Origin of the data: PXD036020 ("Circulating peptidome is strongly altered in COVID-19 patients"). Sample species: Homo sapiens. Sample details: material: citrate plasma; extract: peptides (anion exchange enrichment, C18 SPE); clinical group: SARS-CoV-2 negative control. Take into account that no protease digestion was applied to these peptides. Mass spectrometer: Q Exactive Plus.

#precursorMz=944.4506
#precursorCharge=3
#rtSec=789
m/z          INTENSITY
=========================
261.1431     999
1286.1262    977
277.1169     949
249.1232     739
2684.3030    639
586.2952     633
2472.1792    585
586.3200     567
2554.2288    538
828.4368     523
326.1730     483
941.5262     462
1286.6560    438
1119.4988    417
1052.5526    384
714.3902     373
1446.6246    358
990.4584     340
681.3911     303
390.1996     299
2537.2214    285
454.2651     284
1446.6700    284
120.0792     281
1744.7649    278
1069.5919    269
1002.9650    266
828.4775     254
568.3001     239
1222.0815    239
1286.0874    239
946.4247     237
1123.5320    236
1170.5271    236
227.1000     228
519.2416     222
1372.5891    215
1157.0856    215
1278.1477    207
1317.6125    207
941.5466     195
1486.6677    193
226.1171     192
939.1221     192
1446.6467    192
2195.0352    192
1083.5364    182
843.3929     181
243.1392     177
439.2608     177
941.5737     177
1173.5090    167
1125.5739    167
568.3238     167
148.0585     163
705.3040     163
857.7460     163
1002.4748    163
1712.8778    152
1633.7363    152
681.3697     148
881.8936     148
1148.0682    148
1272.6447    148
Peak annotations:
m/z 148.06: y1 +E
m/z 261.14: y2 +L
m/z 714.39: y6
m/z 828.44: y7 +N
m/z 941.53: y8 +L
m/z 1069.59: y9 +Q
m/z 1712.88: y15
m/z 1157.09: y20^2
m/z 1278.15: y22^2 +LE
m/z 277.12: b2 +FE
m/z 390.20: b3 +L
m/z 519.24: b4 +E
m/z 705.30: b6 +AD
m/z 990.46: b8 +ER
m/z 1119.50: b9 +E
m/z 1317.61: b11 +PT
m/z 1446.65: b12 +E
m/z 881.89: b15^2 +STQ
m/z 1002.47: b17^2 +QL
m/z 1123.53: b19^2 +NK
m/z 2472.18: b21 +PE
m/z 1286.13: b22^2 +V
m/z 2684.30: b23 +L
m/z 568.30: y5-H2O
m/z 1052.55: y9-NH3
m/z 1148.07: y20-H2O^2
m/z 2537.22: y22-H2O
m/z 1744.76: b15-H2O
m/z 2554.23: b22-NH3
m/z 249.12: a2
m/z 326.17: internal-PEV
m/z 454.27: internal-KPEV
m/z 120.08: imm F
Plausible peptides:
1. FELEADEREPTESTQQLNKPEVLE, very strong
Formula: C121H191N31O47 | Calculated monoisotopic mass: 2830.3509 Da | Backbone bonds with an ion: 16 of 23 | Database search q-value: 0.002 | Protein match: Angiotensinogen (AGT, P01019) | Location: 421-444 | Residues whose order the peaks leave open: F1-E2, A5-D6, E7-R8, P10-T11, S13-Q15, P20-E21